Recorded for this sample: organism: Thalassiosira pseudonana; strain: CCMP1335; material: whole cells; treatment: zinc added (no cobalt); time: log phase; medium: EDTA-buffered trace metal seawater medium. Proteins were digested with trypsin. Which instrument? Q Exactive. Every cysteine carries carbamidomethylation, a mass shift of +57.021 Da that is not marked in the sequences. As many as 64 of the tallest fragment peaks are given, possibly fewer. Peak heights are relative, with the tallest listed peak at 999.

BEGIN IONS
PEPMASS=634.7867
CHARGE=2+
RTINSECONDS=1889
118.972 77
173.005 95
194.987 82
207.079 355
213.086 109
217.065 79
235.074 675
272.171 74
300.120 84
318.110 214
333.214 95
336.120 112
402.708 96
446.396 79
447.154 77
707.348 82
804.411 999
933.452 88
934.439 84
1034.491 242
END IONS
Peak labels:
207.079	a2+
217.065	b2-H2O+
235.074	b2+
300.120	internal-PSD
318.110	b3-H2O+
333.214	y3+
336.120	b3+
402.708	y8++
447.154	b4-H2O+
707.348	y7+
804.411	y8+
933.452	y9+
1034.491	y10+
Leading candidate: M(ox)STEPSDTASVK
Conf.: 0.90
Modifications: oxidation on M1
Formula: C50H85N13O23S
Calculated mass: 1267.5602 Da
Error: -1.1 ppm
Backbone bonds with an ion: 5 of 11
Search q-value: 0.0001
Protein: Uncharacterized protein (THAPSDRAFT_22483, B8C0M3)